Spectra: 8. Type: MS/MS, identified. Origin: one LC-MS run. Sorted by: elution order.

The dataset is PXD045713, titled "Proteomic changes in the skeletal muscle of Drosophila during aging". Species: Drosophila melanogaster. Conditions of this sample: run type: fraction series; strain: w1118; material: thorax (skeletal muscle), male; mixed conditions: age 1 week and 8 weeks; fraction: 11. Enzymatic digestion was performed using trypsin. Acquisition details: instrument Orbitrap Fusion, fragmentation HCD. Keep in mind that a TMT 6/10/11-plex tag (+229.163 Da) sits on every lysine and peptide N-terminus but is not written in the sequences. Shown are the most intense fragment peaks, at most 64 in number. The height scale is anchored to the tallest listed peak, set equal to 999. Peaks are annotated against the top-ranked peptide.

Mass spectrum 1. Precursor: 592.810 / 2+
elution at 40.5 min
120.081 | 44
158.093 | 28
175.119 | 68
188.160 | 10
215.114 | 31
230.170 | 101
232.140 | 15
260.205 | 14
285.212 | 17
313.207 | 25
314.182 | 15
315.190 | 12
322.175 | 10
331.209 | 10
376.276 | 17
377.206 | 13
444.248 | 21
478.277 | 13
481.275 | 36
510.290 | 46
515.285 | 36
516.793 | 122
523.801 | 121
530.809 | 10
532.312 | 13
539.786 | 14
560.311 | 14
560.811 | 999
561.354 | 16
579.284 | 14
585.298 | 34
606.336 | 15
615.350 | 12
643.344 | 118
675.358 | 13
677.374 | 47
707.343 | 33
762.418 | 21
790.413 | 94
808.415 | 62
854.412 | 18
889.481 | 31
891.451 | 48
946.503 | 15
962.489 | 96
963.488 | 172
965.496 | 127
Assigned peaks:
y1 175.119
y2 232.140
y3 331.209
y4 478.277
y5 606.336
y6 677.374
y7 808.415
b1 377.206
b3 579.284
b4 707.343
b5 854.412
y1-NH3 158.093
y2-NH3 215.114
y3-NH3 314.182
b2-CH4SO 444.248
b3-CH4SO 515.285
b4-CH4SO 643.344
b5-CH4SO 790.413
b6-CH4SO 889.481
b7-CH4SO 946.503
prec-CH4SO 2+ 560.811
F immonium 120.081
whole tag 230.170
Peptide: M[Oxidation]MAQFVGR
Confidence: 0.90

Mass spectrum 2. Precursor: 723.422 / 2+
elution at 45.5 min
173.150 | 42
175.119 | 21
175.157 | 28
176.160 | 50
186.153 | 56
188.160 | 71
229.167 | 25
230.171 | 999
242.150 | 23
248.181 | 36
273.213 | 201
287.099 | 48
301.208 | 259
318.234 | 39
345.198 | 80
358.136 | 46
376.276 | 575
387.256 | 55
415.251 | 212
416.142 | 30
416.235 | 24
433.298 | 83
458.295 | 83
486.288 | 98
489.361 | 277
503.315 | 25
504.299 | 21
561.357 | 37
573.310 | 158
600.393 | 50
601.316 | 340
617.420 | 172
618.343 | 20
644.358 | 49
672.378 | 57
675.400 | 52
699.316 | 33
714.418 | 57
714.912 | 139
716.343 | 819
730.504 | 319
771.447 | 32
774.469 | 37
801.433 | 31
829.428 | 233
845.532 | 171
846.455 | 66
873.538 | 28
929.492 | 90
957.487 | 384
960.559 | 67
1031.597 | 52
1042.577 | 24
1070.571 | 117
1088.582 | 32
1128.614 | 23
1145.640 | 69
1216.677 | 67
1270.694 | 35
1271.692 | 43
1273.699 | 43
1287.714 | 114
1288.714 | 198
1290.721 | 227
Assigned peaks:
y1 376.276
y2 433.298
y4 561.357
y5 675.400
y6 774.469
y7 873.538
b1 345.198
b3 573.310
b4 672.378
b5 771.447
b9 1070.571
a9 1042.577
prec-H2O 2+ 714.418
prec-NH3 2+ 714.912
whole tag 230.171
Peptide: DIDVVNGAGK
Confidence: 0.95
Looks chimeric with: ENQDLQLK, 2+, precursor 723.42. Ions: y2 489.361, b3 601.316, y3 617.420, b4 716.343, y4 730.504, b5 829.428, y5 845.532, b6 957.487

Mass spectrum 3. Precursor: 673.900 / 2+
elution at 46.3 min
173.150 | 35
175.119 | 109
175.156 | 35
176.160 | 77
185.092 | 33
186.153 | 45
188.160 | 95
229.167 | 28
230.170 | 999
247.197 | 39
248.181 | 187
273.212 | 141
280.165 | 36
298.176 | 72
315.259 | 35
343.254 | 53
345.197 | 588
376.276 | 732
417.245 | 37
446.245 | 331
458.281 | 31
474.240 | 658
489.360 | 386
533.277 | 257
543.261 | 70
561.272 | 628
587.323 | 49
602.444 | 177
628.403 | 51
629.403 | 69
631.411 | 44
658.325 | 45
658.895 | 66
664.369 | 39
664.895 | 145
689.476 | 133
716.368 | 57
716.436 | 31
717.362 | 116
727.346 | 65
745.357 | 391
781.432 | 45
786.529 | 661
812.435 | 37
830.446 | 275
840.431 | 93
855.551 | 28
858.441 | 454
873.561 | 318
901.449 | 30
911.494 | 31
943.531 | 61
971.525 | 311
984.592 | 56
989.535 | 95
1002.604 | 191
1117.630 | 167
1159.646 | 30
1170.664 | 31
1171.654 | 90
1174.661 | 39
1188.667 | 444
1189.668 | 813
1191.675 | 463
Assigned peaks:
y1 376.276
y2 489.360
y3 602.444
y4 689.476
y5 786.529
y6 873.561
y7 1002.604
b1 345.197
b2 474.240
b3 561.272
b4 658.325
b5 745.357
b6 858.441
b7 971.525
y6-H2O 855.551
y7-H2O 984.592
b3-H2O 543.261
b5-H2O 727.346
b6-H2O 840.431
a2 446.245
a3 533.277
a5 717.362
a6 830.446
a7 943.531
prec-H2O 2+ 664.895
int SP 185.092
int PSL-H2O 280.165
int PSL 298.176
whole tag 230.170
Peptide: DESPSLLK
Confidence: 0.99

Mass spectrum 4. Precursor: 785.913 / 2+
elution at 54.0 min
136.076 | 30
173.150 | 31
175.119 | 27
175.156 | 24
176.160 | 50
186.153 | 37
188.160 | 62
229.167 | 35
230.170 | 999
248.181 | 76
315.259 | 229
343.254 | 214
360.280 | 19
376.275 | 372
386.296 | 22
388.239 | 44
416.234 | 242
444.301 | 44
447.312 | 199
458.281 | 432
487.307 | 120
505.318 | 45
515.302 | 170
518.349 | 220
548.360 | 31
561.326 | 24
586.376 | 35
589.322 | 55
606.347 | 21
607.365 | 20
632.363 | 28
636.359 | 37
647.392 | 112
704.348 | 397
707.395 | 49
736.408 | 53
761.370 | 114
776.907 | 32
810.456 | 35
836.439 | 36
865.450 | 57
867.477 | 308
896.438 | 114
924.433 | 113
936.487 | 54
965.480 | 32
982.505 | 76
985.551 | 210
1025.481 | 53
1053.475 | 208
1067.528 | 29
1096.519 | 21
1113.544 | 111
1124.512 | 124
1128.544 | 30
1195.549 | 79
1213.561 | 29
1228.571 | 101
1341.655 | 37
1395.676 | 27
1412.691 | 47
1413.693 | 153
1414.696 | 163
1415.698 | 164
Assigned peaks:
y1 376.275
y2 447.312
y3 518.349
y4 647.392
y5 810.456
y6 867.477
y7 982.505
y8 1113.544
y9 1228.571
b1 343.254
b2 458.281
b3 589.322
b4 704.348
b5 761.370
b6 924.433
b7 1053.475
b8 1124.512
b9 1195.549
y7-NH3 965.480
y8-NH3 1096.519
a1 315.259
a3 561.326
a6 896.438
a7 1025.481
prec-H2O 2+ 776.907
Y immonium 136.076
whole tag 230.170
Peptide: IDMDGYEAAK
Confidence: 0.99
Looks chimeric with: ITYEEAMEK, 2+, precursor 786.42. Ions: b2 444.301, y2 505.318, b3 607.365, y3 636.359, y4 707.395, b4 736.408, y5 836.439, b5 865.450, b6 936.487, b7 1067.528, y7 1128.544

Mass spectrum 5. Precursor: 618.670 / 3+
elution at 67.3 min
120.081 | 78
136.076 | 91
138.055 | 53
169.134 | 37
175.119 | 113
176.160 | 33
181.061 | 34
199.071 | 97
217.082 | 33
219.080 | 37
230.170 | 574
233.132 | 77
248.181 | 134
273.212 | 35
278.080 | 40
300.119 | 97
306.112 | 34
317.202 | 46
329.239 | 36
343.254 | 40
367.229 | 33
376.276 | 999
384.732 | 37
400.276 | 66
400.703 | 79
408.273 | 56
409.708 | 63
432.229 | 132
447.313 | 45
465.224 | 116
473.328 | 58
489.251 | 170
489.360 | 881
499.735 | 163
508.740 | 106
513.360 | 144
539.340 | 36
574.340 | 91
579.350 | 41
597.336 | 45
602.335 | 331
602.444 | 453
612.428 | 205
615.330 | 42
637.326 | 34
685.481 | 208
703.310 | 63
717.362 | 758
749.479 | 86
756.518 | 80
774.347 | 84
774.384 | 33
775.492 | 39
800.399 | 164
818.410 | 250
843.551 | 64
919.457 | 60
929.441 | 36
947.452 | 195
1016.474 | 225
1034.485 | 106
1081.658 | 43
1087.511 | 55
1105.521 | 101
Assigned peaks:
y1 376.276
y2 489.360
y3 602.444
y4 749.479
b1 317.202
b2 432.229
b3 489.251
b4 602.335
b5 717.362
b6 818.410
b7 947.452
b8 1034.485
b9 1105.521
y4-CH4SO 685.481
y5-CH4SO 756.518
y6-CH4SO 843.551
b6-H2O 800.399
b7-H2O 929.441
b8-H2O 1016.474
b9-H2O 1087.511
a4 574.340
a7 919.457
prec-CH4SO 3+ 597.336
int DT-H2O 199.071
int DT 217.082
int AM[Oxidation] 219.080
int SAM[Oxidation] 306.112
whole tag 230.170
Peptide: SDGLDTESAM[Oxidation]LLK
Confidence: 0.99

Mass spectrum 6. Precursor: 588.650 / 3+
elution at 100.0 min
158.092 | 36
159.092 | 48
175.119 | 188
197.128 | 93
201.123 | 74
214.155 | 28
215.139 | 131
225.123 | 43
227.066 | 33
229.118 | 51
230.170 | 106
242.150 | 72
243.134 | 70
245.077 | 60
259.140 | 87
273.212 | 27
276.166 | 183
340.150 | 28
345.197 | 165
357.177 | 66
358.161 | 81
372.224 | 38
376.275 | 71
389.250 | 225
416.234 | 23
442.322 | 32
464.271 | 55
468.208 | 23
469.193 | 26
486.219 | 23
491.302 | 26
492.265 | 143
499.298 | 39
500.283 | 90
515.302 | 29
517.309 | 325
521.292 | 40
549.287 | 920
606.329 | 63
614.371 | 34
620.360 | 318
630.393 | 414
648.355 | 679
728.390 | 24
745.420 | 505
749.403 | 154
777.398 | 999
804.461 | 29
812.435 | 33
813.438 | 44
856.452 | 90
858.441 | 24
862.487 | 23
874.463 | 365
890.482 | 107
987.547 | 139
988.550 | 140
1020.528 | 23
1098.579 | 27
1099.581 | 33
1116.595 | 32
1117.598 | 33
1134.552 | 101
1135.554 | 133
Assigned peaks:
y1 175.119
y2 276.166
y3 389.250
y4 517.309
y5 630.393
y6 745.420
y7 874.463
y8 987.547
y9 1116.595
b1 345.197
b2 492.265
b3 549.287
b4 648.355
b5 777.398
b6 890.482
b8 1134.552
y1-NH3 158.092
y2-NH3 259.140
y3-NH3 372.224
y4-H2O 499.298
y4-NH3 500.283
y6-NH3 728.390
y7-H2O 856.452
y9-H2O 1098.579
a2 464.271
a3 521.292
a4 620.360
a5 749.403
a6 862.487
int IT-H2O 197.128
int VE-CO 201.123
int LQ-CO 214.155
int IT 215.139
int EL-H2O 225.123
int ED-H2O 227.066
int VE 229.118
int LQ 242.150
int EL 243.134
int ED 245.077
int LED-H2O 340.150
int DLQ 357.177
int LED 358.161
int EDLQ 486.219
whole tag 230.170
y8 isotope 988.550
y9-H2O isotope 1099.581
y9 isotope 1117.598
b8 isotope 1135.554
Peptide: DFGVELEDLQITR
Confidence: 0.99

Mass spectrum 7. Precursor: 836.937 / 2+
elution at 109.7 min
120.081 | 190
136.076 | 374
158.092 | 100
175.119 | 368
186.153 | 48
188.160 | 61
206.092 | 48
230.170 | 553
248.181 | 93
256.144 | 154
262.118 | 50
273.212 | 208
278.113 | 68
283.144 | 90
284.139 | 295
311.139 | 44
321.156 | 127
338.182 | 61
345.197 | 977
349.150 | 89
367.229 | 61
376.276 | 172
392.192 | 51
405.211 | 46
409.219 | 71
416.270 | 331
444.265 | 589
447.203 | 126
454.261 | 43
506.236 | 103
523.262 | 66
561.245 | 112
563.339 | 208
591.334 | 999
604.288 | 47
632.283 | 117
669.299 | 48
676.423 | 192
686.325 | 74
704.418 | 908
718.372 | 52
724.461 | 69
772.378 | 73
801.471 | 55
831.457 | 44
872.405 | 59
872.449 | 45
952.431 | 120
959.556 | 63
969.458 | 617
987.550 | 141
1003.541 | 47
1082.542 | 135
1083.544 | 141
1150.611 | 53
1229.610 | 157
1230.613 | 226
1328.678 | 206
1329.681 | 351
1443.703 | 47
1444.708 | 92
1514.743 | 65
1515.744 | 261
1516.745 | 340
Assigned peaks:
y1 175.119
y2 338.182
y3 409.219
y4 523.262
y5 686.325
y6 872.405
y7 969.458
y8 1082.542
y9 1229.610
y10 1328.678
b1 345.197
b2 444.265
b3 591.334
b4 704.418
b5 801.471
b6 987.550
b7 1150.611
y1-NH3 158.092
y2-NH3 321.156
y3-NH3 392.192
y4-NH3 506.236
y5-NH3 669.299
y7-NH3 952.431
a2 416.270
a3 563.339
a4 676.423
a6 959.556
int PW-CO 256.144
int YN 278.113
int PW 284.139
int YNA 349.150
int PWY 447.203
int PWYN 561.245
int PWYNA 632.283
F immonium 120.081
Y immonium 136.076
whole tag 230.170
y8 isotope 1083.544
y9 isotope 1230.613
Peptide: DVFLPWYNAYR
Confidence: 0.99

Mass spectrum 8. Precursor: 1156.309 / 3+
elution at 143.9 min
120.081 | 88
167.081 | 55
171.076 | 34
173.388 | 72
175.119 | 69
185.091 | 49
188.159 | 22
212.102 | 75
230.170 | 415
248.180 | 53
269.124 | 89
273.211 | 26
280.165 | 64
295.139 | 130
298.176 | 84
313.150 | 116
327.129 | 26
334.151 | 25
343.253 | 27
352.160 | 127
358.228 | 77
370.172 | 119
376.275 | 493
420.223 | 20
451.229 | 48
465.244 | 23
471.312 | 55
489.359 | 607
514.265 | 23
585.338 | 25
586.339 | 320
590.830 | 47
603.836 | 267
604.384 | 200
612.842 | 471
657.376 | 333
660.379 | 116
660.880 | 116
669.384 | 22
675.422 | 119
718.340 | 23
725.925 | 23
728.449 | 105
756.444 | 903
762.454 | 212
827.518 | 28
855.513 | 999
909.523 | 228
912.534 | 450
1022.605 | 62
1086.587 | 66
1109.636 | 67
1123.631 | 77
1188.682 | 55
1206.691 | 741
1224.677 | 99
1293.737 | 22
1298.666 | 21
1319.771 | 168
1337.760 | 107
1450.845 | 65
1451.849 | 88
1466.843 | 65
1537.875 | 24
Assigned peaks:
y1 376.275
y2 489.359
y3 604.384
y4 675.422
y5 762.454
y6 909.523
y7 1022.605
y8 1109.636
y9 1206.691
y10 1319.771
y11 1466.843
b1 358.228
b2 471.312
b3 586.339
b4 657.376
b5 756.444
b6 855.513
b7 912.534
b9 1123.631
b10 1224.677
b11 1337.760
b12 1450.845
b13 1537.875
y9-H2O 1188.682
a5 728.449
a6 827.518
int PS-H2O 167.081
int PS 185.091
int PN 212.102
int GPN 269.124
int LPS-H2O 280.165
int PNT-H2O 295.139
int LPS 298.176
int PNT 313.150
int GPNT 370.172
F immonium 120.081
whole tag 230.170
b12 isotope 1451.849
Peptide: QLDAVVGPNTILSSSTSTFLPSLFSADLK
Confidence: 0.99